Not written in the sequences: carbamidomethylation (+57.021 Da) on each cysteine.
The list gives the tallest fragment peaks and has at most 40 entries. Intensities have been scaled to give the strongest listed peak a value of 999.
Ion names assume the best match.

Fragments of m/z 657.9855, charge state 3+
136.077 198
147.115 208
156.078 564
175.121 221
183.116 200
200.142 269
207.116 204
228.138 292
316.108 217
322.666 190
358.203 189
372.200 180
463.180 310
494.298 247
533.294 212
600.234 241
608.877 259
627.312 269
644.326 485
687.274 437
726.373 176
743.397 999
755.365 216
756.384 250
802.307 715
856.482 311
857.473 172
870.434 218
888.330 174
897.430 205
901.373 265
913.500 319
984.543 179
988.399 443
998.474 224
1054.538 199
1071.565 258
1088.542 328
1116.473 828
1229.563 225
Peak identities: 156.078 is y1, 200.142 is internal-LN-CO, 228.138 is internal-LN, 316.108 is y2, 322.666 is b5 2+, 372.200 is b6 2+, 463.180 is y3, 600.234 is y4, 644.326 is b5, 687.274 is y5, 726.373 is b6-NH3, 743.397 is b6, 802.307 is y6, 856.482 is b7, 901.373 is y7, 913.500 is b8, 984.543 is b9, 988.399 is y8, 1054.538 is b10-NH3, 1071.565 is b10, 1116.473 is y10, 1229.563 is y11
Proposed peptide: KLNCQVIGASVDSHFCH
Match confidence: very high, 99%
Elemental formula: C83H130N26O26S2; Error: +13.0 ppm; Matched intensity: 67%; Bond coverage: 12 of 16; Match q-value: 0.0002; Protein: Peroxiredoxin-1 (PRDX1, Q06830); Residues: 68-84; Taxon: Homo sapiens; Observed mass: 1970.935 Da; Termini: one end was not made by the enzyme; Residues the ladder does not order: K1-Q5

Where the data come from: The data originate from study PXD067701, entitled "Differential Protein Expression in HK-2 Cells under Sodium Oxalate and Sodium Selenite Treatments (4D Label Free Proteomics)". The sample is from Homo sapiens. Recorded for this sample: strain: HK-2; material: cells. Digest: trypsin. Fragmentation: HCD; instrument: Q Exactive.